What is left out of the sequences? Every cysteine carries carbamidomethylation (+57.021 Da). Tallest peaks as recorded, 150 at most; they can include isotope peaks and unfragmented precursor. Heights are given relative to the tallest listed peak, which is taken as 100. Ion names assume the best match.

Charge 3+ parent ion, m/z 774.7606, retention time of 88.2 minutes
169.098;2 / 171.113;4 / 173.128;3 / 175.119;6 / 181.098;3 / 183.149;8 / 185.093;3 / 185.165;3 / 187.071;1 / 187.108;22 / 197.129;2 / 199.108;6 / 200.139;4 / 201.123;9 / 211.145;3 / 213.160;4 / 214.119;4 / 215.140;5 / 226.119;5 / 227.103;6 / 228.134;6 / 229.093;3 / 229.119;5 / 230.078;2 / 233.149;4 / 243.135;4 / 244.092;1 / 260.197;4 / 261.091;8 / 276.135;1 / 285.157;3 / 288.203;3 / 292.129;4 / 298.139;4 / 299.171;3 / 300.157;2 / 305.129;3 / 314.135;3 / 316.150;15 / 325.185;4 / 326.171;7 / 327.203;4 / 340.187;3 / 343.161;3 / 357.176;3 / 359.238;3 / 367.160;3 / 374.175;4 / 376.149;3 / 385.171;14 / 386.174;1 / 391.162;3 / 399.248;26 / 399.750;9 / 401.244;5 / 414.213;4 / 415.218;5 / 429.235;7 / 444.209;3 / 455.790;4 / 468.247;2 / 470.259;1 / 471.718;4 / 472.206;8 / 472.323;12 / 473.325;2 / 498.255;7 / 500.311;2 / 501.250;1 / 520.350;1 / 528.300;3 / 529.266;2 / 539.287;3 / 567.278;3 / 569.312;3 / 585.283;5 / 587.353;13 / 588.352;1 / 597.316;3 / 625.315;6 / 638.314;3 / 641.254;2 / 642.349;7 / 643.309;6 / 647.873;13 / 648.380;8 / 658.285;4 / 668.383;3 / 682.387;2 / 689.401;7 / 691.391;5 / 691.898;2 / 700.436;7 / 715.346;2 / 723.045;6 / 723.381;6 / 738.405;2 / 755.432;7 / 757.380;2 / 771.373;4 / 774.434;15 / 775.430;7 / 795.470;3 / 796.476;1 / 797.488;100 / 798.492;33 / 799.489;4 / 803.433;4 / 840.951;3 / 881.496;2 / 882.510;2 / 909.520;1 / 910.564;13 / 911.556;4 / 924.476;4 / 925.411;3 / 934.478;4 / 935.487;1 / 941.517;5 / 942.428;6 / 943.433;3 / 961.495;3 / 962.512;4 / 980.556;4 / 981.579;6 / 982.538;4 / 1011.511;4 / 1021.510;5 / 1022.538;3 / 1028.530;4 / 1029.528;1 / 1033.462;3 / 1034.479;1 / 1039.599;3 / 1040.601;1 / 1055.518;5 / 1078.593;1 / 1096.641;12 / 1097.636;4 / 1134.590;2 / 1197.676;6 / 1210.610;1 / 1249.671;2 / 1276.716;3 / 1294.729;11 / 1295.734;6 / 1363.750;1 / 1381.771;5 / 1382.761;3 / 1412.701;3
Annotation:
y1 +R: 175.119
y2 +L: 288.203
y3 +A: 359.238
y4 +L: 472.323
y5 +D: 587.353
y6 +L: 700.436
y7 +P: 797.488
y7²⁺: 399.248
y8 +L: 910.564
y8²⁺: 455.790
y9 +E: 1039.599
y10 +G: 1096.641
y11 +T: 1197.676
y12 +P: 1294.729
y12²⁺: 647.873
y13 +S: 1381.771
y13²⁺: 691.391
b2 +LS: 201.123
b3 +D: 316.150
b4 +I: 429.235
b5 +V: 528.300
b6 +N: 642.349
b7 +L: 755.432
b8 +W: 941.517
b9 +S: 1028.530
b13: 1412.701
y12-H2O: 1276.716
y13-H2O: 1363.750
y13-H2O²⁺: 682.387
b3-H2O: 298.139
b6-NH3: 625.315
b7-NH3: 738.405
b8-NH3: 924.476
b9-NH3: 1011.511
a2: 173.128
a5: 500.311
int PT-CO: 171.113
int PT-H2O: 181.098
int LP-CO: 183.149
int SP: 185.093
int IV-CO: 185.165
int GE: 187.071
int PT: 199.108
int NL-CO: 200.139
int LP: 211.145
int IV: 213.160
int VN: 214.119
int EL-CO: 215.140
int NL: 228.134
int DI: 229.119
int EL: 243.135
int GEL: 300.157
int PLD: 326.171
int IVN: 327.203
int ELP: 340.187
int SPTG: 343.161
int PTGE: 385.171
int NLW: 414.213
int SDIV: 415.218
int PTGEL: 498.255
int PTGE isotope: 386.174
y7²⁺ isotope: 399.750
y4 isotope: 473.325
y5 isotope: 588.352
y12²⁺ isotope: 648.380
y13²⁺ isotope: 691.898
y7 isotope: 798.492
y7 2nd isotope: 799.489
b9 isotope: 1029.528
y9 isotope: 1040.601
y10 isotope: 1097.636
y12 isotope: 1295.734
Candidate peptides:
#1 LSDIVNLWSPTGELPLDLALR (99%)
Cleavages seen: 19 of 20
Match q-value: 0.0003
Taxon: Psylliodes chrysocephalus
Observed mass: 2321.260 Da
Order not shown by the fragments: L1-S2

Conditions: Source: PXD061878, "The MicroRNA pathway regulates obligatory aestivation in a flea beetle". The sample under study is from Psylliodes chrysocephalus. Sample details: material: whole body, adult females (pool of 4). Digestion protease: trypsin. Mass spectrometer Q Exactive, fragmentation HCD.